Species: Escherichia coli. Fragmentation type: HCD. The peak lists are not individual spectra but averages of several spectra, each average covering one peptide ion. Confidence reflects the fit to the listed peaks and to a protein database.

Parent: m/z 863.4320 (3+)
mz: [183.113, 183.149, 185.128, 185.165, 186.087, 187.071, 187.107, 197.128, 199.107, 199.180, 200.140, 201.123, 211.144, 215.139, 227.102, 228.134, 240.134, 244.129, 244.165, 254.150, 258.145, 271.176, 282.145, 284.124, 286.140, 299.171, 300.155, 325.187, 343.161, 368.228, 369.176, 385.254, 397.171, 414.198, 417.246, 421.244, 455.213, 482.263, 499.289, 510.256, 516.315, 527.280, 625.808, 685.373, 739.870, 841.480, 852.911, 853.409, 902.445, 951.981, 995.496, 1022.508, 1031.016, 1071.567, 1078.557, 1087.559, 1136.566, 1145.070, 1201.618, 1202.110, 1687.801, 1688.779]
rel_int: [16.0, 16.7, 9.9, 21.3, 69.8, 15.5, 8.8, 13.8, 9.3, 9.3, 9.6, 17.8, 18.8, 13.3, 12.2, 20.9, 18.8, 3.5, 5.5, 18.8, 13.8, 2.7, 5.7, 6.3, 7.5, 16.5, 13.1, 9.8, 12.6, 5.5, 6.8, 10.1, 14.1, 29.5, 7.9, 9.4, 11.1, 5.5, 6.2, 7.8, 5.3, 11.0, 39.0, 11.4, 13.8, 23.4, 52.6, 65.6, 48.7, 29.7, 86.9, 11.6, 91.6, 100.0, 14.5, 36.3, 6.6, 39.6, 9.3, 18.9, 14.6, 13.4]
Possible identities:
  AN(+0.98)LDLASVVPELDMYDRNWPIR: 0.99
Modifications: deamidation on N2 | Molecular formula: C115H178N30O36S | Monoisotopic mass: 2587.2741 Da | Share of listed intensity explained: 66% | Bonds covered: 13 of 21 | Order taken from the database: A1-N2, P10-E11, L12-D13, M14-D16, N18-W19, P20-R22
Assignments: 183.149 PI-CO internal, 185.128 LA internal, 187.071 b2+, 187.107 SV internal, 197.128 VP internal, 199.107 PE-CO internal, 211.144 PI internal, 227.102 PE internal, 240.134 ASV-H2O internal, 258.145 ASV internal, 271.176 y2-NH3+, 282.145 b3-H2O+, 300.155 b3+, 368.228 y3-NH3+, 385.254 y3+, 397.171 b4-H2O+, 421.244 y6++, 455.213 PELD internal, 510.256 b5-H2O+, 625.808 y9++, 685.373 y5+, 739.870 y11++, 841.480 y6+, 852.911 y13++, 853.409 y13++ isotope, 902.445 y14++, 951.981 y15++, 995.496 y16++, 1022.508 y17-NH3++, 1031.016 y17++, 1078.557 y18-H2O++, 1087.559 y18++, 1136.566 y19-NH3++, 1145.070 y19++, 1201.618 y20++, 1202.110 y20++ isotope, 1687.801 y13-NH3+, 1688.779 y13-NH3+ isotope